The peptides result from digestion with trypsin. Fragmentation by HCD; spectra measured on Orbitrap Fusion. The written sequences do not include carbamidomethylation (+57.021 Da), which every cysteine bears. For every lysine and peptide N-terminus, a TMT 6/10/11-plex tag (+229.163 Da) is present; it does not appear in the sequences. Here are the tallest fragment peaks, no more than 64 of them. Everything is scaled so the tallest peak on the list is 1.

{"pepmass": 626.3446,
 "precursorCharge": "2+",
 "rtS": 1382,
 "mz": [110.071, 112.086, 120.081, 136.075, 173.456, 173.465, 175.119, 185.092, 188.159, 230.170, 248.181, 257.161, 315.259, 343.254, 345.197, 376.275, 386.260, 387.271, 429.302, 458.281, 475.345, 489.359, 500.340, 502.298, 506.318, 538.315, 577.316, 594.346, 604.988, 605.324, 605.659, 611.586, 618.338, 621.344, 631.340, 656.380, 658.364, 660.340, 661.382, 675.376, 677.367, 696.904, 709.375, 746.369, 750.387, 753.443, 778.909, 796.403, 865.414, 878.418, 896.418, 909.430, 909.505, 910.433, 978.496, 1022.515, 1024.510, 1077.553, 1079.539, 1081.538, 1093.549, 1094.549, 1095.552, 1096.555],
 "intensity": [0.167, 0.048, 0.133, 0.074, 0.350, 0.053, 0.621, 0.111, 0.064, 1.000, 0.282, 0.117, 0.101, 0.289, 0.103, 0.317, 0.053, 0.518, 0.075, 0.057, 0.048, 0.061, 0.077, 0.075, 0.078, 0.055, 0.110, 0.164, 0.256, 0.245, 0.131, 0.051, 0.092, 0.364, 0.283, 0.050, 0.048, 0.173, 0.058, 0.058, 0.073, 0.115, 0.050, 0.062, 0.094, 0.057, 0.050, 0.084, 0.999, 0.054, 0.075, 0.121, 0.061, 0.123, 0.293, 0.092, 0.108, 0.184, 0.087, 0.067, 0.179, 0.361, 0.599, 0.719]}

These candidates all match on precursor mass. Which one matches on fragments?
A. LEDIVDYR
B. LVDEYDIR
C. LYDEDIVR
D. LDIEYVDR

C, which is LYDEDIVR.

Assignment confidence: near certain, 99%
Peak annotations: R-NH3 immonium 112.086, Y immonium 136.075, y1+ 175.119, cleaved tag 230.170, y2-NH3+ 257.161, a1+ 315.259, b1+ 343.254, y3+ 387.271, y4+ 502.298, b2+ 506.318, b3+ 621.344, y5+ 631.340, y6+ 746.369, b4+ 750.387, b5+ 865.414, y7+ 909.430, y7+ isotope 910.433, b6+ 978.496